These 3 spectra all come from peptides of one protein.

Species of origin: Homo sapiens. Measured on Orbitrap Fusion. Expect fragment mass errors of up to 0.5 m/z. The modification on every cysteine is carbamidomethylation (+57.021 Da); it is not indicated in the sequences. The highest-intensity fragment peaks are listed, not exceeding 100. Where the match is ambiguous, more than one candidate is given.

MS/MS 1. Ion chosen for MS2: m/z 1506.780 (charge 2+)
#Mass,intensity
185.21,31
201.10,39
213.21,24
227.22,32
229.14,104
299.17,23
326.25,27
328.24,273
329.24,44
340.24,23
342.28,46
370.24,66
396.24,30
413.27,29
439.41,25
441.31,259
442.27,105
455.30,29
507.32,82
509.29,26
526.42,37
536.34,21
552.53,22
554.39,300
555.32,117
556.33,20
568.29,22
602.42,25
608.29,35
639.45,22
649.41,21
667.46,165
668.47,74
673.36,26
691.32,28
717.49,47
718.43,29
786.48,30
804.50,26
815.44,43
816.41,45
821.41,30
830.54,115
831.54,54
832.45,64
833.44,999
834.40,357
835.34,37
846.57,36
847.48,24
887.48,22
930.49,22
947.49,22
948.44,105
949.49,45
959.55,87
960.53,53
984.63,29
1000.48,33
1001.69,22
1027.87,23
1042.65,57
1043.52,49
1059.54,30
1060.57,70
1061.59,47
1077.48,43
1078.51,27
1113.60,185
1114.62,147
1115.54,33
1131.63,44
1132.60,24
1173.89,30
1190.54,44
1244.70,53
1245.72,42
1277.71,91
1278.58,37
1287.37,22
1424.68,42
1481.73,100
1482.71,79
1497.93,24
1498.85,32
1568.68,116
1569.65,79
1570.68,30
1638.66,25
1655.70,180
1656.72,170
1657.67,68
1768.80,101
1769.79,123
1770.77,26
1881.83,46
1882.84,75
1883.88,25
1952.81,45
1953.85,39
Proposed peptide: DLVILLYETALLSSGFSLEDPQTHANR(+10) (0.99)
Assigned peaks: 833.44: y7; 834.40: y7 13C; 554.39: b5; 328.24: b3; 441.31: b4; 1113.60: b10-H2O; 1655.70: y15; 1656.72: y15 13C; 667.46: b6; 1114.62: b10-H2O 13C; 1769.79: y16 13C; 555.32: b5 13C; 1568.68: y14; 830.54: b7; 442.27: b4 13C; 948.44: y8; 229.14: b2; 1768.80: y16; 1481.73: y13; 1277.71: y11; 959.55: b8; 507.32: y4; 1569.65: y14 13C; 1482.71: y13 13C; 668.47: b6 13C; 1060.57: b9; 370.24: y3; 1042.65: b9-H2O; 831.54: b7 13C; 1244.70: b11; 960.53: b8 13C; 1061.59: b9 13C; 949.49: y8 13C; 816.41: y7-NH3; 1131.63: b10; 1190.54: y10; 1077.48: y9; 815.44: y7-H2O; 1245.72: b11 13C; 1424.68: y12; 201.10: a2; 526.42: a5; 1278.58: y11 13C; 608.29: y5; 185.21: y1; 1059.54: y9-H2O; 413.27: a4; 1078.51: y9 13C; 1638.66: y15-NH3; 1132.60: b10 13C; 1497.93: precursor-H2O++; 299.17: y2; 639.45: a6; 930.49: y8-H2O; 536.34: b5-H2O; 649.41: b6-H2O

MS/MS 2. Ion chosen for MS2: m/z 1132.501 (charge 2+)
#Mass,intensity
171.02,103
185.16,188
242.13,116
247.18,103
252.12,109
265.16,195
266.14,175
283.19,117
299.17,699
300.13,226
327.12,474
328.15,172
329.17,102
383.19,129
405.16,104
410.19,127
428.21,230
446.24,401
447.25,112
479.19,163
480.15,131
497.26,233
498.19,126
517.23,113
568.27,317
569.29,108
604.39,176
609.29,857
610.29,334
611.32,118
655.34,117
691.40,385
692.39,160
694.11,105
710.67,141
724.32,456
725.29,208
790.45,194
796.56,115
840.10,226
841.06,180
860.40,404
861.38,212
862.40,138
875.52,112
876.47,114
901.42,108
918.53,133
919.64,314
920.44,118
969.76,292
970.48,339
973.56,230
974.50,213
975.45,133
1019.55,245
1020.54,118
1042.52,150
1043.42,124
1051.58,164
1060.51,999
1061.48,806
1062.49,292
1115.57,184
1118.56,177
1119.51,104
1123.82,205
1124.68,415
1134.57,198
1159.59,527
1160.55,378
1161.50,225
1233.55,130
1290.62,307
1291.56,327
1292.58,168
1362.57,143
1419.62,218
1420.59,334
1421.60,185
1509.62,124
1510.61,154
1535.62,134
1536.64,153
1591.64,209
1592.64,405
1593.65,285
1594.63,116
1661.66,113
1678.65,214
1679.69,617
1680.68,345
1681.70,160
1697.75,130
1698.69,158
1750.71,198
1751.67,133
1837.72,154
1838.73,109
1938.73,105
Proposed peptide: YYTSASGDEMVSLK(+8)DYCTR(+10) (0.99)
Assigned peaks: 1060.51: y8; 609.29: y4; 1061.48: y8 13C; 299.17: a2; 1159.59: y9; 327.12: b2; 724.32: y5; 860.40: y6; 446.24: y3; 1160.55: y9 13C; 610.29: y4 13C; 1291.56: b12; 568.27: b5-H2O; 1290.62: y10; 497.26: b4-H2O; 973.56: y7; 428.21: b3; 840.10: y14++; 1419.62: y11; 1678.65: y14; 861.38: y6 13C; 1591.64: y13; 725.29: y5 13C; 185.16: y1; 1292.58: b12 13C; 1042.52: y8-H2O; 410.19: b3-H2O; 1043.42: y8-H2O 13C; 655.34: b6-H2O; 796.56: y13++; 875.52: y15++; 447.25: y3 13C; 569.29: b5-H2O 13C

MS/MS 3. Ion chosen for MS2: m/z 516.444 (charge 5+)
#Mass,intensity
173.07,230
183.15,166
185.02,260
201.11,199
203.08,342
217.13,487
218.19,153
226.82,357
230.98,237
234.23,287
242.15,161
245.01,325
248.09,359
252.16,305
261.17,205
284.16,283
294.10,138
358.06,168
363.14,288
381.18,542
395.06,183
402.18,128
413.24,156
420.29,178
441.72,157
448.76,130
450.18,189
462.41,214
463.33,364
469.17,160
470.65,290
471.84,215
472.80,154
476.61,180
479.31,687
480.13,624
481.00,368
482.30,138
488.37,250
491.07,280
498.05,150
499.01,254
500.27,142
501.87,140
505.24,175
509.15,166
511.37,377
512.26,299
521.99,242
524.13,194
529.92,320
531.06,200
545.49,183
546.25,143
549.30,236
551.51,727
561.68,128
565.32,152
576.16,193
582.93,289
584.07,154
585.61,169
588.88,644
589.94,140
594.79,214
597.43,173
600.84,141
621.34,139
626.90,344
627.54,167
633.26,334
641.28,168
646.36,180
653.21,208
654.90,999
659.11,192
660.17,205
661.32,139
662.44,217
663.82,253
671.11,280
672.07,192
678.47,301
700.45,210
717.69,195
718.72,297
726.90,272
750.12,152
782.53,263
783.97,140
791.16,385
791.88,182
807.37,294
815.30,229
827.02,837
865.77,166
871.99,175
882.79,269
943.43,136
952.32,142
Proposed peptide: DK(+8)EVSDDEAEEK(+8)EDK(+8)EEEK(+8)EK(+8) (0.99)
Assigned peaks: 827.02: y13++; 381.18: b3; 791.16: y12++; 633.26: y15+++; 529.92: y8++; 252.16: b2; 678.47: y5; 807.37: y6; 363.14: b3-H2O; 284.16: y2; 726.90: y11++; 549.30: y4; 662.44: y10++; 420.29: y3; 943.43: y7

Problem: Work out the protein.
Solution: Heat shock protein HSP 90-alpha (HSP90AA1, P07900).

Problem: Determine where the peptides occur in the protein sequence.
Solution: DKEVSDDEAEEKEDKEEEKEK (227-247), YYTSASGDEMVSLKDYCTR (465-483), DLVILLYETALLSSGFSLEDPQTHANR (661-687).

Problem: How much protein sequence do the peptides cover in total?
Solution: The covered part amounts to 67 of 732 residues (9%).